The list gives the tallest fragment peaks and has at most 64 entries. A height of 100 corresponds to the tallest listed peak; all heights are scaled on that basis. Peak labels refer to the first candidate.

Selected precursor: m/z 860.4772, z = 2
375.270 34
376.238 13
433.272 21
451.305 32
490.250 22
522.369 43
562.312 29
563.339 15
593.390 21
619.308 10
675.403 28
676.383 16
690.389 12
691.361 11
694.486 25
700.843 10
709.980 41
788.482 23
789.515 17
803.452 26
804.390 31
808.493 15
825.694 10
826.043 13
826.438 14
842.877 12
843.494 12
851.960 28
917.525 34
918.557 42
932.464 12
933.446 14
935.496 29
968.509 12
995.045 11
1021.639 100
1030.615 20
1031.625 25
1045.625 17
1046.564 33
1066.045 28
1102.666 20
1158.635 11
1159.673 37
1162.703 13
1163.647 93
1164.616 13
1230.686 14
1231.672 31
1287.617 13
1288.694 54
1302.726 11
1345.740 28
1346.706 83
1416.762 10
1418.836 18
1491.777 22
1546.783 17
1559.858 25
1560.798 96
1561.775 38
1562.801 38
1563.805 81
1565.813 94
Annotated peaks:
- y4, 490.25
- y5, 619.31
- y8, 932.46
- y10, 1158.64
- b1, 433.27
- b2, 562.31
- b3, 675.40
- b4, 788.48
- b5, 917.53
- b6, 1030.62
- b8, 1230.69
- b9, 1345.74
- prec-NH3++, 851.96
- b6 isotope, 1031.63
Top candidate: (+304.21)-QEILELAEDLSR, 0.99
Mods: a TMTpro tag on the N-terminus
Calculated monoisotopic mass: 1718.9375 Da
Precursor error: +1.4 ppm
Explained intensity: 17%
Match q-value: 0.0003
Measured neutral mass: 1718.940 Da

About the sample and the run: The biological source of the sample is Streptomyces formicae. Sample conditions: material: whole-cell biomass; medium: SFM agar; time: 5 days growth. Enzymatic digestion was performed using trypsin. Which instrument and fragmentation? Orbitrap Eclipse and CID.